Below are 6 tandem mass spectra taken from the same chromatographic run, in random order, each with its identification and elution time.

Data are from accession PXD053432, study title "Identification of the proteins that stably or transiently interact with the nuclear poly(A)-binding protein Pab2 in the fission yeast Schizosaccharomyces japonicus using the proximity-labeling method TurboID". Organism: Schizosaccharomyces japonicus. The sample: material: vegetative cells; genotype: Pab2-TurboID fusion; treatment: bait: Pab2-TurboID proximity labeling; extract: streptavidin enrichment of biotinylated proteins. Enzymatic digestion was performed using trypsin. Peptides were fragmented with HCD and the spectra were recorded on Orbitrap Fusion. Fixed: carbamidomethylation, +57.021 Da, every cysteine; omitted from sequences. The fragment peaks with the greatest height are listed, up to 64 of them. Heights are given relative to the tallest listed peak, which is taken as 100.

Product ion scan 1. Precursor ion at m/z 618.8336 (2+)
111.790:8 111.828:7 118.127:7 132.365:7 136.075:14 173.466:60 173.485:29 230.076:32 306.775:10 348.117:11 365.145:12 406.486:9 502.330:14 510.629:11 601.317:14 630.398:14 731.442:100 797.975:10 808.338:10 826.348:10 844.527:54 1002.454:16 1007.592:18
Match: DNYLTQLTLR (confidence 99%)
Peak annotations:
ion	m/z
imm(Y)	136.075
b2	230.076
a3	365.145
y4	502.330
y5	630.398
y6	731.442
y7	844.527
y8	1007.592
Retention time: 47.1 min

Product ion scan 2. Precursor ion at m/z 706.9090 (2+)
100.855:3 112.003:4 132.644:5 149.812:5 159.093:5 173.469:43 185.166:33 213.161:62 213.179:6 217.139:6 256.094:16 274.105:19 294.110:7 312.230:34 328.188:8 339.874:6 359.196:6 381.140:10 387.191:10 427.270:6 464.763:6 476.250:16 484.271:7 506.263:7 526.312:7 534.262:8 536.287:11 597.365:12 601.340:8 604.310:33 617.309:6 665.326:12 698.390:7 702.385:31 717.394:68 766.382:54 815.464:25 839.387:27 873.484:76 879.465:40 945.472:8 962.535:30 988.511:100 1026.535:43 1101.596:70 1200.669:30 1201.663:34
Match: VLVLDGVIQATER (confidence 99%)
Peak annotations:
ion	m/z
a2	185.166
b2	213.161
b3	312.230
int(VLD)	328.188
y4	476.250
b6	597.365
y5	604.310
y6	717.394
y8	873.484
y9	988.511
y10	1101.596
y11	1200.669
y11 M+1	1201.663
Probably co-isolated: GSEIFITELTM[Oxidation]R/2 at m/z 706.86, with b3 274.105, b4 387.191, b5 534.262, y4 536.287, y6 766.382, y7 879.465, y8 1026.535
Retention time: 49.8 min

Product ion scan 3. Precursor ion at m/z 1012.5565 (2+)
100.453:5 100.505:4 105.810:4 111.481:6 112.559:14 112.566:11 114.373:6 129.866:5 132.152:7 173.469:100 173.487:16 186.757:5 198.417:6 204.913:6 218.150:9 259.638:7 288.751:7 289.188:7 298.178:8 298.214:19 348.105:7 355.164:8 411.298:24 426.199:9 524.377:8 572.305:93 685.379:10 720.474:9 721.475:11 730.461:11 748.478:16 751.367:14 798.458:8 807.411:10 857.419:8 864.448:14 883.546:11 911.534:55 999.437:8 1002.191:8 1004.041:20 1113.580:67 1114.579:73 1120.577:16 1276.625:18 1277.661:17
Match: LAILISHYPETTLPGEAAK (confidence 99%)
Peak annotations:
ion	m/z
y2	218.150
y3	289.188
b3	298.214
int(PGEA)	355.164
b4	411.298
int(PGEAA)	426.199
b5	524.377
y6	572.305
y7	685.379
a7	720.474
b7-H2O	730.461
b7	748.478
y15++	807.411
a8	883.546
b8	911.534
precursor-NH3++	1004.041
y11	1113.580
y11 M+1	1114.579
y12	1276.625
Retention time: 44.8 min

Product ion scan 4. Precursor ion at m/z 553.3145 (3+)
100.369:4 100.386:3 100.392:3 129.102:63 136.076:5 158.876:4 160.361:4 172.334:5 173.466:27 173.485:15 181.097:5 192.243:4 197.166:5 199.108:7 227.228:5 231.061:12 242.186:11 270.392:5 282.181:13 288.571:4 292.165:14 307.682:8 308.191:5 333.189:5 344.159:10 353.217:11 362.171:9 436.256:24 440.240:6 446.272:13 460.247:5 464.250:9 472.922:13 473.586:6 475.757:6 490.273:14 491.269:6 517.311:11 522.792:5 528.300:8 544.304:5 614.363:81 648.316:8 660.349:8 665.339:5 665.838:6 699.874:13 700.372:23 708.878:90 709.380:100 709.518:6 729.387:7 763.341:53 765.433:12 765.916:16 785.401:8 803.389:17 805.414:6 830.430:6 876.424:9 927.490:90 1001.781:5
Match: KLPTYKPTDPAIASR (confidence 99%)
Peak annotations:
ion	m/z
imm(Y)	136.076
int(PT-H2O)	181.097
int(PT)	199.108
b2	242.186
int(PAI)	282.181
int(YK)	292.165
y6++	307.682
y3	333.189
int(PTY-H2O)	344.159
int(PAIA)	353.217
int(PTY)	362.171
y4	446.272
y9++	464.250
y13+++	472.922
y5	517.311
b9++	522.792
y10++	528.300
y6	614.363
y12++	660.349
y13-H2O++	699.874
y13-NH3++	700.372
y13++	708.878
y13++ M+1	709.380
y7	729.387
y14++	765.433
y8	830.430
y9	927.490
Retention time: 26.5 min

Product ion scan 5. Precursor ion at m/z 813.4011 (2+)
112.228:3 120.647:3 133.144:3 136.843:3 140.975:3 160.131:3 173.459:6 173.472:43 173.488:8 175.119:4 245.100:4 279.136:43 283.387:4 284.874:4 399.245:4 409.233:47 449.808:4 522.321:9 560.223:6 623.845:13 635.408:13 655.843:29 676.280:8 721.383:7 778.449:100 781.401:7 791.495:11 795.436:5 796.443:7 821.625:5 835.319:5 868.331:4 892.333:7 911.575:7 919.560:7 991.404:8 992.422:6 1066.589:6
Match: [Gln->pyro-Glu]-QGFPM[Oxidation]M[Oxidation]QGVLLPHR (confidence 99%)
Peak annotations:
ion	m/z
y1	175.119
y3	409.233
y4	522.321
b5	560.223
y11-CH4SO++	623.845
y5	635.408
y11++	655.843
int(PM[Oxidation]M[Oxidation]QGV)	676.280
precursor-CH4SO++	781.401
y7	791.495
b7	835.319
b8	892.333
y8	919.560
b9	991.404
y9	1066.589
Retention time: 42.3 min

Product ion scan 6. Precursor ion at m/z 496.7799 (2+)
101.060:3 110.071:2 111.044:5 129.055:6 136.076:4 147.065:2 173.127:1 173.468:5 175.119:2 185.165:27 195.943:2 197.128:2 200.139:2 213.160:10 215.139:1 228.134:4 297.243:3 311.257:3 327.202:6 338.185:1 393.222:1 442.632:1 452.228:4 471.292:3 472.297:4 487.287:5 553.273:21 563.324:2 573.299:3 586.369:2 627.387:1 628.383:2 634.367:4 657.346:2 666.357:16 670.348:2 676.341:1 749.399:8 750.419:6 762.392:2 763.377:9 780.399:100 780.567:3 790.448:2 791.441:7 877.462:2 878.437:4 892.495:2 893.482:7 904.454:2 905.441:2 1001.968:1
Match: VINLTNYR (confidence 99%)
Peak annotations:
ion	m/z
imm(Y)	136.076
y1	175.119
a2	185.165
int(LT-H2O)	197.128
int(IN-CO)	200.139
b2	213.160
int(LT)	215.139
int(IN)	228.134
b3	327.202
y2	338.185
y3	452.228
y4	553.273
y5	666.357
y6-H2O	762.392
y6-NH3	763.377
y6	780.399
y7	893.482
Retention time: 33.4 min